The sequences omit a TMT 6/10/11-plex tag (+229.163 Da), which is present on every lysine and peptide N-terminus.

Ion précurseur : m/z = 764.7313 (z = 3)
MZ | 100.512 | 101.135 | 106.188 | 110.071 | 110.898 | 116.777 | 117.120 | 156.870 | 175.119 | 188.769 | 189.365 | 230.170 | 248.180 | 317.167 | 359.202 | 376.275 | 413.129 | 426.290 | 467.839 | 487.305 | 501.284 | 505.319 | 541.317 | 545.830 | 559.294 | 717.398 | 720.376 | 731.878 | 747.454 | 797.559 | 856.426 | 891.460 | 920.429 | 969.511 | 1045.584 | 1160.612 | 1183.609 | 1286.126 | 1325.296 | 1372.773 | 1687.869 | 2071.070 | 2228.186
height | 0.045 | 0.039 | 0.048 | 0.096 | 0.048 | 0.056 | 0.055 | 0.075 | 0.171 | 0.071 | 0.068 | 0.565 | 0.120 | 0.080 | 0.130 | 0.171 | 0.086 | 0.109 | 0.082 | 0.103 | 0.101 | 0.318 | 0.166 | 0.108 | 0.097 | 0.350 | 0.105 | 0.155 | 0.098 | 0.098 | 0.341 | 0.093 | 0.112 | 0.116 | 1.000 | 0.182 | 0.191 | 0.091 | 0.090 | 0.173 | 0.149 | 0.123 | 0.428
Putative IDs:
1) M(ox)LDAEDIVN(deam)TARPDEK	90%
Modifications: oxidation on M1 and deamidation on N9 | Formula: C91[13C]8H164N22[15N]2O35S | Monoisotopic mass: 2291.1721 Da | Error: -0.0 ppm | Explained intensity: 61% | Bonds covered: 7 of 15 | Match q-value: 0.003 | Protein's organism: Canis lupus | Order taken from the database: M1-D3, A4-D6, I7-V8, T10-R12, P13-D14
Marked peaks: 230.170: cleaved tag; 359.202: y4(2+); 376.275: y1; 426.290: b2-CH4SO; 487.305: y2-H2O; 505.319: y2; 541.317: b3-CH4SO; 717.398: y4; 856.426: b6-CH4SO; 920.429: b6; 969.511: b7-CH4SO; 1045.584: y7; 1160.612: y8; 1183.609: b9-CH4SO; 1372.773: y10; 1687.869: y13

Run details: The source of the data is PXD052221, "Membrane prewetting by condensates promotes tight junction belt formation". Sample organism: Canis lupus familiaris. For digestion, trypsin was used. Measured on Orbitrap Fusion Lumos.